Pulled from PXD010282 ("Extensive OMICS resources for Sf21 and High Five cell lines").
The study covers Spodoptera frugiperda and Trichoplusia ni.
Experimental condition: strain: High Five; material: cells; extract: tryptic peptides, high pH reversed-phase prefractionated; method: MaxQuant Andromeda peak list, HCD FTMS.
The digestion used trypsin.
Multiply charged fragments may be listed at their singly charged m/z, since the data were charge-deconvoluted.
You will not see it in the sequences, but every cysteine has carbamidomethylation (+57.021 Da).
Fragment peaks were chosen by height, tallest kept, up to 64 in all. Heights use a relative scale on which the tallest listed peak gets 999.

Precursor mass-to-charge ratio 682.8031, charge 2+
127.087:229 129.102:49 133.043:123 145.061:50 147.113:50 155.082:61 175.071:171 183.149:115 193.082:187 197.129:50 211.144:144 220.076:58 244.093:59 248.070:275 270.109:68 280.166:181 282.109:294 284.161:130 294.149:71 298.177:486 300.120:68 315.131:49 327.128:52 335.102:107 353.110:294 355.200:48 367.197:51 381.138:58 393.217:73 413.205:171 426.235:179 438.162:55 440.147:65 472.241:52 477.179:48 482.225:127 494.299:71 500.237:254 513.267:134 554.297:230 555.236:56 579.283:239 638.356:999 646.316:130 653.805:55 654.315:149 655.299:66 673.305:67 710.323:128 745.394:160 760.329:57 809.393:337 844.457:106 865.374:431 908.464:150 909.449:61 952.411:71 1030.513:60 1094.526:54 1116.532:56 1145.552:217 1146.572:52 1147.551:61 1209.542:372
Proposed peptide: DSPLSPVSAASCSS (confidence 90%)
Modified residues: only the fixed ones; Theoretical neutral mass: 1363.5926 Da; Bonds covered: 6 of 13; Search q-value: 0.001; Order taken from the database: D1-P3, P6-A10
Peak assignments: SPL internal 298.177 | y9 865.374 | b3-H2O 282.109 | y3 353.110 | b5 500.237 | b6-H2O 579.283 | y2 193.082 | SPL-H2O internal 280.166 | PVSAA internal 426.235 | a2 175.071 | b4 413.205 | PVSAAS internal 513.267 | SPV internal 284.161 | b5-H2O 482.225 | Imm-C(cam) 133.043 | y3-H2O 335.102 | PLSPV internal 494.299 | y10 952.411 | b3 300.120 | y4 440.147 | a5 472.241 | PVSA internal 355.200